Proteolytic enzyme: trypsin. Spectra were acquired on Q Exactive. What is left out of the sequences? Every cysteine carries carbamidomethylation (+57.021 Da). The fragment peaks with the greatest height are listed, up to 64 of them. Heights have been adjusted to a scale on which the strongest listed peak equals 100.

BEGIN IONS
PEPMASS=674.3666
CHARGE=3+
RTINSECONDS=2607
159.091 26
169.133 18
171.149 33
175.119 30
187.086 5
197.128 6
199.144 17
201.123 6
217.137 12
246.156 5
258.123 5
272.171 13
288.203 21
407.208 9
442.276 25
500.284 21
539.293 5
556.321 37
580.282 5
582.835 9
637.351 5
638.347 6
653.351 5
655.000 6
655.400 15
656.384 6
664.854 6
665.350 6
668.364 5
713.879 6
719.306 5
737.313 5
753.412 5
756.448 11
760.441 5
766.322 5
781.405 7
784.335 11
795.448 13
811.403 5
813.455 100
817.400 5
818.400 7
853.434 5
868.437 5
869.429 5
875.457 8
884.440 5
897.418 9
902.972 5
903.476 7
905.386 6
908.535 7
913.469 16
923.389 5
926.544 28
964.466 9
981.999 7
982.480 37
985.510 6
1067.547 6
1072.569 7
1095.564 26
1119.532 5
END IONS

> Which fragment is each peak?
175.119 y1+, 246.156 y2+, 442.276 y4+, 556.321 y5+, 813.455 y8+, 926.544 y9+, 753.412 y14++, 199.144 b2+, 653.351 b6+, 781.405 b7+, 868.437 b8+, 982.480 b9+, 1095.564 b10+, 539.293 y5-NH3+, 795.448 y8-H2O+, 908.535 y9-H2O+, 902.972 y17-H2O++, 903.476 y17-NH3++, 964.466 b9-H2O+, 171.149 a2+, 668.364 prec-H2O+++, 169.133 PV-CO internal, 197.128 PV internal, 201.123 TV internal

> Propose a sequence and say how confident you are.
VVSMVHQSNILGTVNPVAR
Confidence: 0.90

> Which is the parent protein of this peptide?
Cysteine desulfurase (csdB, Q0RH33), residues 199 to 217.

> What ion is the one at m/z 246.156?
The ion observed at m/z 246.156 is y2+. It represents the last 2 residues (AR), charge 1+.

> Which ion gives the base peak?
The ion y8+ accounts for m/z 813.455: the last 8 residues (GTVNPVAR), charge 1+.

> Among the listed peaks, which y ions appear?
y1, y2, y4, y5, y8, y9 and y14.